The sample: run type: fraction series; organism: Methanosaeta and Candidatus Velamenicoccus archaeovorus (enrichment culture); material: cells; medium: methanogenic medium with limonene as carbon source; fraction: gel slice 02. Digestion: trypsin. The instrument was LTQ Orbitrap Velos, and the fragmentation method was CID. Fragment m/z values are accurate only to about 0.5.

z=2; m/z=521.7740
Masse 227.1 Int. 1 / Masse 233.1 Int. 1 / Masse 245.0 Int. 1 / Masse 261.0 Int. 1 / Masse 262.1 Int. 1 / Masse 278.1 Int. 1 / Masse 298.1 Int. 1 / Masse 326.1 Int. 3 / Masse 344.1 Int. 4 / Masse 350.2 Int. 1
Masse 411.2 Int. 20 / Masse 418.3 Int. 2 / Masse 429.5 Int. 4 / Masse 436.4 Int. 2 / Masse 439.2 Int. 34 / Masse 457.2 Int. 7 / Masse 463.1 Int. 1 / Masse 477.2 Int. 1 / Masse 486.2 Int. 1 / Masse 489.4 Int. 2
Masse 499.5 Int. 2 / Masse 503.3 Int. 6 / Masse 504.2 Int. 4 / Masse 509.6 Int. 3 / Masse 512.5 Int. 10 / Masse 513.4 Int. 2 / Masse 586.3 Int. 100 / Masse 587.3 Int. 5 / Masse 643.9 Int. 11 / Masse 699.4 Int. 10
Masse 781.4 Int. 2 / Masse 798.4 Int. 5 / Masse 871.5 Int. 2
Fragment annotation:
y(4)	418.3
y(6)	586.3
y(7)	699.4
y(8)	798.4
b(4)	457.2
b(2)-H2O	227.1
b(3)-H2O	326.1
b(4)-H2O	439.2
precursor-H2O²⁺	512.5
y(6) isotope	587.3
Candidates, best first: {"EDVIPAGVDK": "high"}
Modifications: none
Elemental formula: C45H75N11O17
Error: -0.8 ppm
Bonds covered: 4 of 9
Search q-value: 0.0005
Measured neutral mass: 1041.533 Da